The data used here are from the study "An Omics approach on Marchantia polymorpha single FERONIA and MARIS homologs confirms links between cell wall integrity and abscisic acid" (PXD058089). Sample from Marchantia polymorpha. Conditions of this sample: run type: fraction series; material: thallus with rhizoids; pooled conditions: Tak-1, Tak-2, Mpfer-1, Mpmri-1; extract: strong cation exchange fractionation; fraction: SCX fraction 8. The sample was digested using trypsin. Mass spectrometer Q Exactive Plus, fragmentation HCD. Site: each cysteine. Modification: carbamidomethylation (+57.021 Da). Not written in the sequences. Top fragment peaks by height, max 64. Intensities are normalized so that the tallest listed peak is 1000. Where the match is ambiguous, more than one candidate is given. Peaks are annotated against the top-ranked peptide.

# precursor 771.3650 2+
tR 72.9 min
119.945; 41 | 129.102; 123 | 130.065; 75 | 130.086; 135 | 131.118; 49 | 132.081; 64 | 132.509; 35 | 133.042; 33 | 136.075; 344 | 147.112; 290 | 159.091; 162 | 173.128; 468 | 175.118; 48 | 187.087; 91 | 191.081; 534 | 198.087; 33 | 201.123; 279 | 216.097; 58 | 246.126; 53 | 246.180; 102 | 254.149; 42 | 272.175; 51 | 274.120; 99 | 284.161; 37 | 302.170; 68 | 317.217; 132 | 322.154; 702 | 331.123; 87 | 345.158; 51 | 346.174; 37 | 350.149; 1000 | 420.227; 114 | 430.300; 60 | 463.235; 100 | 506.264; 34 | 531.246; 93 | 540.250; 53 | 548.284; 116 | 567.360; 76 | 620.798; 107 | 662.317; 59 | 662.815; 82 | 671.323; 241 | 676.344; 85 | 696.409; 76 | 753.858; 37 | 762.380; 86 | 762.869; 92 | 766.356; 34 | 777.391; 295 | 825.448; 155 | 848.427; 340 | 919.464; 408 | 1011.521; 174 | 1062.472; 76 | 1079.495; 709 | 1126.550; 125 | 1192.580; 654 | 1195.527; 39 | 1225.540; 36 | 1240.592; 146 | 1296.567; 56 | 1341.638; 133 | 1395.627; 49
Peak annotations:
m/z 129.10: y1-H2O
m/z 130.09: y1-NH3
m/z 133.04: immonium C(cam)
m/z 136.08: immonium Y
m/z 147.11: y1
m/z 159.09: immonium W
m/z 246.13: int. LC-CO
m/z 274.12: int. LC
m/z 322.15: a2
m/z 345.16: int. LCA
m/z 350.15: b2
m/z 420.23: y3
m/z 463.24: b3
m/z 531.25: y9-H2O++
m/z 540.25: y9++
m/z 548.28: y4
m/z 676.34: y5
m/z 777.39: y6
m/z 848.43: y7
m/z 919.46: y8
m/z 1062.47: y9-NH3
m/z 1079.50: y9
m/z 1192.58: y10
m/z 1395.63: b11
Sequence: YWLCAATQQCIK (prob. 0.99)
PTMs: only the fixed ones | Calculated mass: 1540.7167 Da | Explained intensity: 59% | Bond coverage: 9 of 11 | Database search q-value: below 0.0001 | Protein: Uncharacterized protein (AXG93_3096s1080, A0A176W725) | Position in protein: 247-258 | Species: Marchantia polymorpha | Measured neutral mass: 1540.715 Da
Likely co-fragmented peptide: SLTNDWEEHLAVK (2+, m/z 771.38): b2 201.12, y2 246.18, b3 302.17, y3 317.22, y4 430.30, y5 567.36, y7 825.45, y8 1011.52, y9 1126.55, b10 1225.54, y10 1240.59, y11 1341.64